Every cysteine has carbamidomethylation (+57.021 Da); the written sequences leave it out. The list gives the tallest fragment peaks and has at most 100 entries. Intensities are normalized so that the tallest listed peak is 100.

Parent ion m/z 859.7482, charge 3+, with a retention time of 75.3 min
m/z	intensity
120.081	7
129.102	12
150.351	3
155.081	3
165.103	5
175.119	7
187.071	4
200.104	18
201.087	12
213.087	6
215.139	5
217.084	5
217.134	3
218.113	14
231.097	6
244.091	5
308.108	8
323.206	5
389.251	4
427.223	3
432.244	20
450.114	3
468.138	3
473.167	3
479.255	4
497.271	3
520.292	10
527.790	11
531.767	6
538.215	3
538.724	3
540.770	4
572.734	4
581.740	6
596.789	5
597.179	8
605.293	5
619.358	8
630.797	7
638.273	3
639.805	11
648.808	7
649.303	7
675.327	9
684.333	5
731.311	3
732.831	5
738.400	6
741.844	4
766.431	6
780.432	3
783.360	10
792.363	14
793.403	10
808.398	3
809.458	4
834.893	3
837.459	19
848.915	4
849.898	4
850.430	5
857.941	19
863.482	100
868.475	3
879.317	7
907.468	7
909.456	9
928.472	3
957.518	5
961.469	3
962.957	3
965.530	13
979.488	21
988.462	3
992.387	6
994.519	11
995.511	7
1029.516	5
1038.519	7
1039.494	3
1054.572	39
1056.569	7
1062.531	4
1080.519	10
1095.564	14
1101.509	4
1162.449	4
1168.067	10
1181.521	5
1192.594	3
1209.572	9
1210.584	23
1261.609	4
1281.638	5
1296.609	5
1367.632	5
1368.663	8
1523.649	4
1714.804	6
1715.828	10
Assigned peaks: [(175.119, "y(1) +R"), (389.251, "y(3) +LT"), (520.292, "y(4) +M"), (619.358, "y(5) +V"), (766.431, "y(6) +F"), (863.482, "y(7) +P"), (432.244, "y(7)++"), (994.519, "y(8) +M"), (1095.564, "y(9) +T"), (1210.584, "y(10) +D"), (1281.638, "y(11) +A"), (1368.663, "y(12) +S"), (850.430, "b(10)"), (979.488, "b(11) +E"), (1080.519, "b(12) +T"), (540.770, "b(12)++"), (1209.572, "b(13) +E"), (605.293, "b(13)++"), (1296.609, "b(14) +S"), (648.808, "b(14)++"), (1367.632, "b(15) +A"), (684.333, "b(15)++"), (741.844, "b(16)++ +D"), (792.363, "b(17)++ +T"), (1192.594, "y(10)-H2O"), (961.469, "b(11)-H2O"), (1062.531, "b(12)-H2O"), (531.767, "b(12)-H2O++"), (639.805, "b(14)-H2O++"), (675.327, "b(15)-H2O++"), (732.831, "b(16)-H2O++"), (783.360, "b(17)-H2O++"), (155.081, "int(GP)"), (187.071, "int(GE)"), (213.087, "int(ET-H2O)"), (215.139, "int(LT)"), (217.084, "int(ES)"), (231.097, "int(ET)"), (244.091, "int(GGE)"), (120.081, "imm. F")]
Peptide: KGPPLGGGEGETESADTMPFVMLTR
Probability: 99%
Modified residues: none | Formula: C110H177N29O38S2 | Bonds covered: 14 of 24 | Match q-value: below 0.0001 | Protein's organism: Mus musculus | Order not fixed by the main ion series: K1-G10, L23-T24

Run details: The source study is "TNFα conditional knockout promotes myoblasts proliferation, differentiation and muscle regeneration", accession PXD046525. Organism(s): Mus musculus. The sample: material: primary myoblasts; genotype: floxed control (Tnf flox); time: 2 days differentiation; extract: nuclear protein fraction. enzyme=trypsin. Acquisition details: instrument Orbitrap Exploris 480, fragmentation HCD.